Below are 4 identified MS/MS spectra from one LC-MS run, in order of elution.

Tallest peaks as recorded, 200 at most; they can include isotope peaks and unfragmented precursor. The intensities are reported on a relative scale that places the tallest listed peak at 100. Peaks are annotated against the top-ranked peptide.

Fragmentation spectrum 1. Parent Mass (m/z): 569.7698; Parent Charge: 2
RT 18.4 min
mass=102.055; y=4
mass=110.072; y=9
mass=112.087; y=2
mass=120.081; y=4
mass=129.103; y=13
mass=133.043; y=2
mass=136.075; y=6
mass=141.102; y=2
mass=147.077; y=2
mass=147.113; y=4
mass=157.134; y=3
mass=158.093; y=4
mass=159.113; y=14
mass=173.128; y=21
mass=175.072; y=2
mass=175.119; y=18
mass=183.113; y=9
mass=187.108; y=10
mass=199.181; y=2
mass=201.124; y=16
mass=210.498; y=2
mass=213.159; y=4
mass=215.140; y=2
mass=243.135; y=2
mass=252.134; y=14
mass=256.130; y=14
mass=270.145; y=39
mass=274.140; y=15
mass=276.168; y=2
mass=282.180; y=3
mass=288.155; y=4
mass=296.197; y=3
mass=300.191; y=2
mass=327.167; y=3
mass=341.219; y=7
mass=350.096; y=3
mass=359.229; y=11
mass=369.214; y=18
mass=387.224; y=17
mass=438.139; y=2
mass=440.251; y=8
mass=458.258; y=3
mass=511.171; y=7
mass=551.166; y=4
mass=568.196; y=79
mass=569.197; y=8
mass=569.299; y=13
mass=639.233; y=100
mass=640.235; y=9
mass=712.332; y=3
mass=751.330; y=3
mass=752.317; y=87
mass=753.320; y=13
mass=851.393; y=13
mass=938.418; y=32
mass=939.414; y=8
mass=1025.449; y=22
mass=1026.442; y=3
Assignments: 147.113 [y1 +K]; 851.393 [y8]; 938.418 [y9 +S]; 1025.449 [y10 +S]; 201.124 [b2 +LS]; 288.155 [b3 +S]; 129.103 [y1-H2O]; 187.108 [y2-NH3]; 183.113 [b2-H2O]; 270.145 [b3-H2O]; 173.128 [a2]; 102.055 [imm. E]; 120.081 [imm. F]; 939.414 [y9 13C]
Possible peptides:
1. LSSAQDEGFGK (0.90)
Formula: C48H75N13O19
Precursor mass error: -4.5 ppm
Bonds covered: 4 of 10
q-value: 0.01

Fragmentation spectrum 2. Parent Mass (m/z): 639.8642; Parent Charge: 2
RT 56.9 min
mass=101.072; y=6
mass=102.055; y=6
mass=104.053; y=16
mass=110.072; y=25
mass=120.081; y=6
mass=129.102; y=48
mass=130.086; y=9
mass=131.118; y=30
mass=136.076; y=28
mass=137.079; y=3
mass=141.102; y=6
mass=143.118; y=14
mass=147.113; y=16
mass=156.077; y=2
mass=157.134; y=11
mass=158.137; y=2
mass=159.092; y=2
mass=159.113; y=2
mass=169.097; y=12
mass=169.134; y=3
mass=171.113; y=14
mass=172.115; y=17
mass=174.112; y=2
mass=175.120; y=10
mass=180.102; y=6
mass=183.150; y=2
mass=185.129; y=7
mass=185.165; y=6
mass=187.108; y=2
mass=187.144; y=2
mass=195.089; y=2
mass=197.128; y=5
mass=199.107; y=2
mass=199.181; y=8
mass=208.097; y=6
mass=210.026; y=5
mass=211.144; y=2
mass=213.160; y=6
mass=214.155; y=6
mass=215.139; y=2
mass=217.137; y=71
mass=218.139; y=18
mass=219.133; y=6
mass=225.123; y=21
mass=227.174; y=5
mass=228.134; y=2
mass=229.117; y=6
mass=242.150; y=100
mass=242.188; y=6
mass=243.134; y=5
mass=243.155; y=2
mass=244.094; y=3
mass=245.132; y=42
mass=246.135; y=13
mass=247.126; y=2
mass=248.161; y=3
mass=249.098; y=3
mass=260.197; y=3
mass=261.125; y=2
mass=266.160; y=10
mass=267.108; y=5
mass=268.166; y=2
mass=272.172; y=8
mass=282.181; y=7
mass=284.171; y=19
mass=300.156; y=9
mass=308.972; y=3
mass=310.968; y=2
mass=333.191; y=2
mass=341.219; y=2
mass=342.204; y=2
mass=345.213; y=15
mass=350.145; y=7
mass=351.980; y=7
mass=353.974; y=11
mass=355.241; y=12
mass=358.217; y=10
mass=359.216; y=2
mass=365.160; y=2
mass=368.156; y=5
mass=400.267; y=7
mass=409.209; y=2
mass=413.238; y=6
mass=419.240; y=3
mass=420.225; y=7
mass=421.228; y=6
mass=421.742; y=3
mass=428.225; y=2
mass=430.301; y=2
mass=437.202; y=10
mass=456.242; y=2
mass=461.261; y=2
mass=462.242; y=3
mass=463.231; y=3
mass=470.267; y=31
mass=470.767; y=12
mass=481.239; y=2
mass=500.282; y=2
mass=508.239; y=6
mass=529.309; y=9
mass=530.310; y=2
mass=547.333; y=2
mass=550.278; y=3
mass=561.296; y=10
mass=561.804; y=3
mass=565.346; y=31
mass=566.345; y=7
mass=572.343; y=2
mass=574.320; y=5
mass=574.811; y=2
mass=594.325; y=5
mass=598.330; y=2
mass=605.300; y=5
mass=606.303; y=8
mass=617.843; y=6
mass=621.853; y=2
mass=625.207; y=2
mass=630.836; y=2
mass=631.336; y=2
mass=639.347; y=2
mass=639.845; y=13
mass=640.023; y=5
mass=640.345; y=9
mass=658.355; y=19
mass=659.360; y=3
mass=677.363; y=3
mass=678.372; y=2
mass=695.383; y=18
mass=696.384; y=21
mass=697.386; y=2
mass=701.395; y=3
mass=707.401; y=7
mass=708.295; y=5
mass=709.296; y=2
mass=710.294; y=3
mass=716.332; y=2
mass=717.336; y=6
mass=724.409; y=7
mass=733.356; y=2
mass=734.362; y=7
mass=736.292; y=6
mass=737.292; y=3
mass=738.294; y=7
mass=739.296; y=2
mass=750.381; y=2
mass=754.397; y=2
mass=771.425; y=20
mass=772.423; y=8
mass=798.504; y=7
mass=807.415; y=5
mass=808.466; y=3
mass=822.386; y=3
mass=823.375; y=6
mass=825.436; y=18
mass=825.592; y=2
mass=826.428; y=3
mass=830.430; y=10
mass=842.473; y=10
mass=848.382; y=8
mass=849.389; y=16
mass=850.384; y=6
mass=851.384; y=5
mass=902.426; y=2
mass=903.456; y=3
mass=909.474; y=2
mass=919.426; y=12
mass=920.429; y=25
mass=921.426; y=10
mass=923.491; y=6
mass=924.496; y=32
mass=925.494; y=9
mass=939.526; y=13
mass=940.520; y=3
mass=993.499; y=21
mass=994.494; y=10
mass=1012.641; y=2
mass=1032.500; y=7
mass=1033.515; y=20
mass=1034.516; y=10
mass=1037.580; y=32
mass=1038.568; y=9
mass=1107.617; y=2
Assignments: 147.113 [y1 +K]; 284.171 [y2 +H]; 565.346 [y5 +PLA]; 696.384 [y6 +M]; 924.496 [y8 +VE]; 1037.580 [y9 +I]; 242.150 [b2 +LQ]; 129.102 [y1-H2O]; 130.086 [y1-NH3]; 266.160 [y2-H2O]; 807.415 [y7-H2O]; 574.320 [y10-H2O++]; 574.811 [y10-NH3++]; 225.123 [b2-NH3]; 214.155 [a2]; 282.181 [int PLA]; 341.219 [int QIV]; 342.204 [int IVE]; 419.240 [int PLAH]; 101.072 [imm. Q]; 102.055 [imm. E]; 104.053 [imm. M]; 110.072 [imm. H]; 243.155 [b2 13C]; 566.345 [y5 13C]; 697.386 [y6 13C]; 925.494 [y8 13C]
Possible peptides:
1. LQIVEMPLAHK (0.99)
Formula: C58H99N15O15S
Precursor mass error: -2.1 ppm
Bonds covered: 6 of 10
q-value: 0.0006
Further peaks fit a co-eluting peptide: MLLADQGQSWK, charge 2, m/z 638.82; its peaks: 245.132 [b2]; 333.191 [y2]; 358.217 [b3]; 420.225 [y3]; 605.300 [y5]; 919.426 [y8]

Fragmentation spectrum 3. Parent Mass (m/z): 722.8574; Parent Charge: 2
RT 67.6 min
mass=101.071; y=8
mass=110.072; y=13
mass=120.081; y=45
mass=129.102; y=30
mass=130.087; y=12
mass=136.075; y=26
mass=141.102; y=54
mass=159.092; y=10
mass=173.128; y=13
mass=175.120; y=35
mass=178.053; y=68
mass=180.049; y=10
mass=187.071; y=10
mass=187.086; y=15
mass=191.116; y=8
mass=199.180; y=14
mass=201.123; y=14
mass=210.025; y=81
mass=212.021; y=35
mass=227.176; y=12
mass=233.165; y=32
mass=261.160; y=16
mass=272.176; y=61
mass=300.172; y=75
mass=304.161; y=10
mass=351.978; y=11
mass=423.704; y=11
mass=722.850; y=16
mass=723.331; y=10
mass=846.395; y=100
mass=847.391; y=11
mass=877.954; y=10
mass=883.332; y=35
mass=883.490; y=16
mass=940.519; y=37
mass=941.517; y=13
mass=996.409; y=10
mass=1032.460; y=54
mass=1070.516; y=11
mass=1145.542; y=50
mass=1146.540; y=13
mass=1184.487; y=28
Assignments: 175.120 [y1 +R]; 846.395 [y8]; 423.704 [y8++]; 1032.460 [y10 +GE]; 1145.542 [y11 +L]; 300.172 [b2 +LW]; 272.176 [a2]; 159.092 [imm. W]; 847.391 [y8 13C]; 1146.540 [y11 13C]
Possible peptides:
1. LWLGEPEGTATDR (0.90)
Formula: C63H97N17O22
Precursor mass error: +0.6 ppm
Bonds covered: 4 of 12
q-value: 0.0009

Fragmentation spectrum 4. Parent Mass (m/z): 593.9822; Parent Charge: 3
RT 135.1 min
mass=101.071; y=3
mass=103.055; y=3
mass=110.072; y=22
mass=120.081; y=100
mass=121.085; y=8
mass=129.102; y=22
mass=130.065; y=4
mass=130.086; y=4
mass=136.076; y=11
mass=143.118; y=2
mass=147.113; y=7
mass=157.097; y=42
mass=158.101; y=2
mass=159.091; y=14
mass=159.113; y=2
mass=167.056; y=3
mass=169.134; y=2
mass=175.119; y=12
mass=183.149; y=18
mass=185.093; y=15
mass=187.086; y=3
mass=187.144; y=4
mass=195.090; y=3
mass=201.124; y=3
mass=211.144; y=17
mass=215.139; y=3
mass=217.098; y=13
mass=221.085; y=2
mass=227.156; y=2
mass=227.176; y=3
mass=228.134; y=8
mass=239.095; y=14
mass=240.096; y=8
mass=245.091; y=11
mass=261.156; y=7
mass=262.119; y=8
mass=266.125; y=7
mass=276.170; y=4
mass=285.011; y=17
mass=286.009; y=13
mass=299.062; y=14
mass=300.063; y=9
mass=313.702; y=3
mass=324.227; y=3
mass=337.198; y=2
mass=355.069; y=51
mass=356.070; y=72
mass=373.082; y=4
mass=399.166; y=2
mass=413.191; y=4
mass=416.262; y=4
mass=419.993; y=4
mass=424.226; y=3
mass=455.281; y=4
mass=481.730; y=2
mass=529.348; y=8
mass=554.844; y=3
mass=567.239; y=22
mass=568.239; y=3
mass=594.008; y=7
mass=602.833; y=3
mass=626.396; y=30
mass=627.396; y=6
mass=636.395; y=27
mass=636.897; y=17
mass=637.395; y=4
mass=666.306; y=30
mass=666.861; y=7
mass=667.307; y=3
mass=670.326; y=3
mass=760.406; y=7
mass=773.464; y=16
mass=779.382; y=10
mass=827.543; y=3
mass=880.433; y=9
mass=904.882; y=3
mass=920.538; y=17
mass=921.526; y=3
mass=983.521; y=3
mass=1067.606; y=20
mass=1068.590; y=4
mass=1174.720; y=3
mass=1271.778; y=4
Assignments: 175.119 [y1 +R]; 416.262 [y3 +LQ]; 529.348 [y4 +L]; 626.396 [y5 +P]; 313.702 [y5++]; 773.464 [y6 +F]; 920.538 [y7 +F]; 1067.606 [y8 +F]; 602.833 [y9++ +H]; 666.861 [y11++ +AG]; 262.119 [b2 +FN]; 245.091 [b2-NH3]; 228.134 [int VAG]; 266.125 [int AGH]; 324.227 [int PLL]; 413.191 [int AGHF]; 101.071 [imm. Q]; 110.072 [imm. H]; 120.081 [imm. F]; 121.085 [imm. F 13C]; 627.396 [y5 13C]
Possible peptides:
1. FNSVAGHFFFPLLQR (0.99)
Formula: C87H122N22O19
Precursor mass error: -0.5 ppm
Bonds covered: 10 of 14
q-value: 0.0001

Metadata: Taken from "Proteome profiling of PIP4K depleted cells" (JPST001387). Sample source (organism): Homo sapiens. Recorded for this sample: strain: U2OS; material: cells. Enzyme used for proteolysis: trypsin. Instrument = Q Exactive.